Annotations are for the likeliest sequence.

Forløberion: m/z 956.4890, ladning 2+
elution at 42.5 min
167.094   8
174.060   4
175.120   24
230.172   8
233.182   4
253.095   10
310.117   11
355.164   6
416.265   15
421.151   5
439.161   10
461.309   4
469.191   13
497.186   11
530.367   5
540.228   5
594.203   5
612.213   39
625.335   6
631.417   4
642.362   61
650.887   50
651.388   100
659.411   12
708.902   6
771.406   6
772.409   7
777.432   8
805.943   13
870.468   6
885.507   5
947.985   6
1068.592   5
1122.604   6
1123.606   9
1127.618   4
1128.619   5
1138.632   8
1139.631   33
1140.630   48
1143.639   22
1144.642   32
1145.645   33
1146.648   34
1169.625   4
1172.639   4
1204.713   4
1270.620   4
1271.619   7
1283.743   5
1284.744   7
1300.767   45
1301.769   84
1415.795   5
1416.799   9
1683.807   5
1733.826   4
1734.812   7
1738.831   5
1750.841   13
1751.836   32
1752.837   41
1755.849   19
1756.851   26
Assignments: 642.362 is y5; 650.887 is y8++; 1300.767 is y8; 612.213 is b5; 175.120 is y1; 416.265 is y3; 469.191 is a4; 659.411 is PK(tmtpro)E internal; 497.186 is b4; 310.117 is GHD internal; 439.161 is EGHD internal; 1284.744 is y8-NH3 13C; 355.164 is PEQ internal; 947.985 is precursor-NH3++; 625.335 is y5-NH3; 771.406 is y6; 885.507 is PK(tmtpro)EPE internal; 1415.795 is y9; 1283.743 is y8-NH3; 594.203 is b5-H2O; 174.060 is b1; 1270.620 is b8
Putative peptide: (ac)-MEGHDPK(tmtpro)EPEQLR, 99%
Mods: acetylation on the N-terminus and a TMTpro tag on K7
Formula: C75[13C]7H131N21[15N]2O27S
Calculated monoisotopic mass: 1910.9481 Da
Precursor error: +8.0 ppm
From protein: Heterogeneous nuclear ribonucleoprotein A3 (Gm6793, B2RXM2)
Taxon: Mus musculus
Precursor neutral mass: 1910.963 Da
Stretches of unproven order: E2-H4, P6-K7, P9-E10, Q11-L12

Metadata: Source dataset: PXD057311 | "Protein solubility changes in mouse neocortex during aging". The sample was sourced from Mus musculus. Neocortex tissue fractions run on short gels, in-gel trypsin digestion, TMT 18-plex labelling, pooling, basic pH reverse phase fractionation, nano C18 LC-MS/MS (90 min gradient) in data-dependent HCD mode on an Orbitrap. Sample details: run type: fraction series; material: neocortex; fraction: basic pH fraction 20. The digest was prepared with trypsin. Measured on Orbitrap Exploris 480 (HCD).